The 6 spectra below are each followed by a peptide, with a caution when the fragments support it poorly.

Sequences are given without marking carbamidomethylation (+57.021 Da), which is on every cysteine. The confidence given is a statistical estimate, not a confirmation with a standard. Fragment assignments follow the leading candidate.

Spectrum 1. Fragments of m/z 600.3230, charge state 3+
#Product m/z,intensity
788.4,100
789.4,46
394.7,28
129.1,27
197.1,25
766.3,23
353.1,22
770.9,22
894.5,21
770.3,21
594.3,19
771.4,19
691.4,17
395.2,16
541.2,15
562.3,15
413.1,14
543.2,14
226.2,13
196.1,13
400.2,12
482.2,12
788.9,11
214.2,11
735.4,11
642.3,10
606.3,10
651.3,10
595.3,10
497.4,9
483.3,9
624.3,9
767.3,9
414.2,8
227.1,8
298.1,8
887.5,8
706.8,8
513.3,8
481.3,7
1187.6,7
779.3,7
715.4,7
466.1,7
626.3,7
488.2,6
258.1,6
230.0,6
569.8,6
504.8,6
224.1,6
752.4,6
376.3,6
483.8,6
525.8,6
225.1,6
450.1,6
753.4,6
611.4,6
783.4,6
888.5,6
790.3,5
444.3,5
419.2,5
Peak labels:
129.1  y1-H2O
214.2  a2
224.1  b2-H2O
353.1  b3-NH3
376.3  y3
394.7  y7^2+
444.3  y8^2+
481.3  b4-H2O
482.2  b4-NH3
497.4  b9-H2O^2+
562.3  y5
651.3  b6-H2O or y12^2+
691.4  y6
715.4  y13^2+
766.3  b7-H2O
767.3  b7-H2O 13C
770.3  y7-H2O or y14-H2O^2+
779.3  y14^2+
788.4  y7
887.5  y8
888.5  y8 13C
894.5  b8-H2O
1187.6  y11
Assignment: QIQELGDKVPEADKTK - near certain, 99%
Taxon: Trichodesmium erythraeum | Measured neutral mass: 1797.947 Da | Order not fixed by the main ion series: Q1-I2, E4-L5, G6-K8, A12-D13, K14-K16

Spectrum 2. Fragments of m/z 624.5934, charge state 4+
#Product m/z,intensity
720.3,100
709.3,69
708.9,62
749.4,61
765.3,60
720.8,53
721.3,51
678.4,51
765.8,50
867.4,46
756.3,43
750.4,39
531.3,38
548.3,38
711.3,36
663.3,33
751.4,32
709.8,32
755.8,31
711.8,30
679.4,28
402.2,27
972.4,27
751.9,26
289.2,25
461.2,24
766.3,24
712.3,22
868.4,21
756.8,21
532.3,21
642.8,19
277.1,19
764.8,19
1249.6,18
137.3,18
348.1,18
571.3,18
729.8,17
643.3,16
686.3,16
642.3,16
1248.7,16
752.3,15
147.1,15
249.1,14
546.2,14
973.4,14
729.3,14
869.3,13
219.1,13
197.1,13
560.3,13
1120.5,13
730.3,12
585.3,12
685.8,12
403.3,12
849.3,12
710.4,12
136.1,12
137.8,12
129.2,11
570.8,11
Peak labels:
129.2  y1-H2O
147.1  y1
461.2  y4
531.3  y5-NH3
548.3  y5
560.3  b10^2+
663.3  y6
709.3  b13^2+
720.3  y7
765.3  b14^2+
849.3  y8-H2O
867.4  y8
868.4  y8 13C
1248.7  b11
Assignment: KLGISEIQLHEPALVFGDSSNLK - near certain, 99%
Taxon: Trichodesmium erythraeum | Measured neutral mass: 2494.344 Da | Order not fixed by the main ion series: K1-H10, P12-A13, S20-L22

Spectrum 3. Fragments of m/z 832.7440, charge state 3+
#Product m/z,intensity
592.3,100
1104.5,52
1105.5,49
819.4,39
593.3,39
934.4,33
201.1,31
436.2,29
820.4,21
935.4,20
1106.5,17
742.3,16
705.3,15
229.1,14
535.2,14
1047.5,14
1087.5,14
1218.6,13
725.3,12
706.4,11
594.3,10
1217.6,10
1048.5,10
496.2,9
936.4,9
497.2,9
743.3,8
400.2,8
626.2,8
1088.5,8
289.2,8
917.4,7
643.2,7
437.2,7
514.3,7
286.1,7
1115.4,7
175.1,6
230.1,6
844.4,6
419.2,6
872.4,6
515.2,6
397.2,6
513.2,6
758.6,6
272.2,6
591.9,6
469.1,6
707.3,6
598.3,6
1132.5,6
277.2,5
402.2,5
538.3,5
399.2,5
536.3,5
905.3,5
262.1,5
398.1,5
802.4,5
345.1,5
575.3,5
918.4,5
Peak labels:
175.1  y1
201.1  a2
229.1  b2
272.2  y2-NH3
289.2  y2
397.2  b4-H2O
419.2  y3-NH3
436.2  y3
437.2  y3 13C
535.2  y4
536.3  y4 13C
575.3  y5-NH3
592.3  y5
593.3  y5 13C
626.2  b6-NH3
643.2  b6
705.3  y6
725.3  b14^2+ or b7-NH3
742.3  b7
743.3  b7 13C
802.4  y7-NH3
819.4  y7
820.4  y7 13C
872.4  b8-NH3
917.4  y8-NH3
934.4  y8
935.4  y8 13C
1047.5  y9
1048.5  y9 13C
1087.5  y10-NH3
1088.5  y10-NH3 13C
1104.5  y10
1115.4  b11-NH3
1132.5  b11
1217.6  y11
Assignment: DIEGNNVFEGGFLGLDNIGVFNR - near certain, 99%
Taxon: Trichodesmium erythraeum | Measured neutral mass: 2495.210 Da | Order not fixed by the main ion series: D1-I2, E3-N6, F8-G11

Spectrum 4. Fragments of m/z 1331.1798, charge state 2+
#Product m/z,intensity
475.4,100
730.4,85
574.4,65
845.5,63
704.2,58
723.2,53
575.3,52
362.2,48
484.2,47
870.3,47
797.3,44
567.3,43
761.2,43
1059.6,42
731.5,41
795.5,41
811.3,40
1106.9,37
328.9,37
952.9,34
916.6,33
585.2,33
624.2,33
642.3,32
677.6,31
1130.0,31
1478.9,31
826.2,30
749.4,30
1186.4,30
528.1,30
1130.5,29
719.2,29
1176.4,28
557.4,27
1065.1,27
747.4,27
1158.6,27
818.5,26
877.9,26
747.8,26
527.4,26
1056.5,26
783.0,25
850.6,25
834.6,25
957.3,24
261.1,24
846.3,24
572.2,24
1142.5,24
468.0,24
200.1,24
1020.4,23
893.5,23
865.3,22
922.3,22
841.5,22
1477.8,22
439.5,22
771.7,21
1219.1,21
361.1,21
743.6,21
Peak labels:
261.1  y3
361.1  b3
362.2  y4
475.4  y5
574.4  y6
730.4  y8
731.5  y8 13C
845.5  y9
1059.6  y11
1158.6  y12
Assignment: VFNINDNNSTQQQVTIDGVVITGGK - very likely, 90%
Taxon: Trichodesmium erythraeum | Measured neutral mass: 2660.345 Da | Order not fixed by the main ion series: V1-N3, I4-Q13, T15-I16, G18-V19, G23-K25

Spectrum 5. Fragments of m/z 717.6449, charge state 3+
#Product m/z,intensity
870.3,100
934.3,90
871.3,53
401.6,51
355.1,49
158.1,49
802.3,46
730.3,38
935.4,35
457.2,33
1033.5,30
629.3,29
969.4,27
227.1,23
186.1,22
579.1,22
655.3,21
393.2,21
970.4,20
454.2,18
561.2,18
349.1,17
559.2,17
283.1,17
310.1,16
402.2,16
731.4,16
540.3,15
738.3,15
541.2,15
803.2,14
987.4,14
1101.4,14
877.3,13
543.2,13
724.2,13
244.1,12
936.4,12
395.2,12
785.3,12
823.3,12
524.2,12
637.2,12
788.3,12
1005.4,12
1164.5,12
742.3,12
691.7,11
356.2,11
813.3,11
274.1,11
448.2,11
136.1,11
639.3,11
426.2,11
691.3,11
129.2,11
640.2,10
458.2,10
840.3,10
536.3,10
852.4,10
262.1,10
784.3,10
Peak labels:
136.1  imm. Y
158.1  a2
186.1  b2
283.1  b3
310.1  y2
395.2  b4-NH3
457.2  y3
458.2  y3 13C
540.3  b5
629.3  y5
639.3  b6
730.3  y6
731.4  y6 13C
823.3  b8-NH3
840.3  b8
870.3  y15^2+
877.3  y7
934.3  y8
935.4  y8 13C
969.4  b9-H2O
970.4  b9-H2O 13C
987.4  b9
1033.5  y9
1164.5  y10
Assignment: NAPEQVSNM[+15.9949]MVGM[+15.9949]TGDFYK - very likely, 95%
Taxon: Trichodesmium erythraeum | Measured neutral mass: 2149.913 Da | Order not fixed by the main ion series: N1-A2, S7-N8, G15-D16, Y18-K19

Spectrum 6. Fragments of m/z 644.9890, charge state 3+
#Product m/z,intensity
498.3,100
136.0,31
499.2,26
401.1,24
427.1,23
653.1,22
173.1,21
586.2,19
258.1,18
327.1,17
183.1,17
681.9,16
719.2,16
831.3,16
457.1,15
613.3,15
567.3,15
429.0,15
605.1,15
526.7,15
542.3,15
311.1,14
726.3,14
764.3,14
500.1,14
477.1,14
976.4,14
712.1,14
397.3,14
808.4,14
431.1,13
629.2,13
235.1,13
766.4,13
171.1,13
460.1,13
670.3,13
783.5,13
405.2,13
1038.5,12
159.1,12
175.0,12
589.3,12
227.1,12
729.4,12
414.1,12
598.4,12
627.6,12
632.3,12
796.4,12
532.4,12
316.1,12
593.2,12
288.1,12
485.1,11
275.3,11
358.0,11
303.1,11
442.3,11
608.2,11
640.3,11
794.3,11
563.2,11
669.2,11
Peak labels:
401.1  b3
442.3  b8^2+
563.2  b10^2+
681.9  y12^2+
794.3  b7-H2O
808.4  y7
831.3  y15^2+
Assignment: DRELGIQAEIEETTSNK - toss-up, 45% or LSAWQELTAATFDPPER selected as M+1 - long shot, 25%
Measured neutral mass: 1931.945 Da

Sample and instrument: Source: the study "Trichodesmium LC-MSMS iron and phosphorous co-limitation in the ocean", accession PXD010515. The sample is from Trichodesmium erythraeum IMS101. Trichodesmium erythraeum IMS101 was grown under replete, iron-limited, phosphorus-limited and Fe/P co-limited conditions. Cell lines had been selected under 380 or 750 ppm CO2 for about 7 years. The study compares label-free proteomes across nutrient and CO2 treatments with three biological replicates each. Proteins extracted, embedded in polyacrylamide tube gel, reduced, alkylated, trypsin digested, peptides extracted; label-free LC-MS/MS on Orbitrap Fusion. Experimental condition: strain: IMS101. Protein cleavage by trypsin. Measured on Orbitrap Fusion. Fragment masses are of low resolution, good to about 0.5 m/z.